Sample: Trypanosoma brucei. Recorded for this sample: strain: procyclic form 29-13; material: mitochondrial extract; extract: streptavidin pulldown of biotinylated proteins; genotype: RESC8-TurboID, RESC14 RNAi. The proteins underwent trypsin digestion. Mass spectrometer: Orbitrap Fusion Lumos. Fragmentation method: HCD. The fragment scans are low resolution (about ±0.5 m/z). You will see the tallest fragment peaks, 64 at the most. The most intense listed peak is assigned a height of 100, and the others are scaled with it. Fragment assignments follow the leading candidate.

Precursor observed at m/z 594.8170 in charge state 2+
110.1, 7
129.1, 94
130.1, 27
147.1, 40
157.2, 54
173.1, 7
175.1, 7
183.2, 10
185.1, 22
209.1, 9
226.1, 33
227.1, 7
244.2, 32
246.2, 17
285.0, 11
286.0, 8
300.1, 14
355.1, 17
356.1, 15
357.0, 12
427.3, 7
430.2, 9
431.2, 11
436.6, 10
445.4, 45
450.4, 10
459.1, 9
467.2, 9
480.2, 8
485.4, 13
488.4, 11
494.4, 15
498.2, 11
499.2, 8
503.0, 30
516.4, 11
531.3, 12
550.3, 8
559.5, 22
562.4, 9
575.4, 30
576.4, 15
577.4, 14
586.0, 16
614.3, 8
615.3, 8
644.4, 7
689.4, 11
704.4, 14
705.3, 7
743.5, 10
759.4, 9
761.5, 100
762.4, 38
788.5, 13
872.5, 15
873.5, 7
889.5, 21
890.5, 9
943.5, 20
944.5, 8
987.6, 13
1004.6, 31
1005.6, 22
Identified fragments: 147.1 y1 | 246.2 y2 | 431.2 y5 | 488.4 y6 | 575.4 y7 | 704.4 y8 | 761.5 y9 | 889.5 y10 | 445.4 y10²⁺ | 1004.6 y11 | 503.0 y11²⁺ | 559.5 y12²⁺ | 185.1 b2 | 300.1 b3 | 485.4 b5 | 614.3 b6 | 872.5 b10 | 943.5 b11 | 129.1 y1-H2O | 743.5 y9-H2O | 550.3 y12-H2O²⁺ | 467.2 b5-H2O | 157.2 a2 | 586.0 precursor-H2O²⁺ | 576.4 y7 iso1 | 705.3 y8 iso1 | 762.4 y9 iso1 | 873.5 b10 iso1 | 890.5 y10 iso1 | 944.5 b11 iso1 | 1005.6 y11 iso1
Peptide call: ALDKGESGGGAVK (prob. 99%)
Theoretical neutral mass: 1187.6146 Da; Intensity explained: 66%; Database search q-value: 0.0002; From protein: Mitochondrial import inner membrane translocase subunit (Tb07.22O10.130, Q57XQ4); Species: Trypanosoma brucei; Measured neutral mass: 1187.619 Da; Order taken from the database: none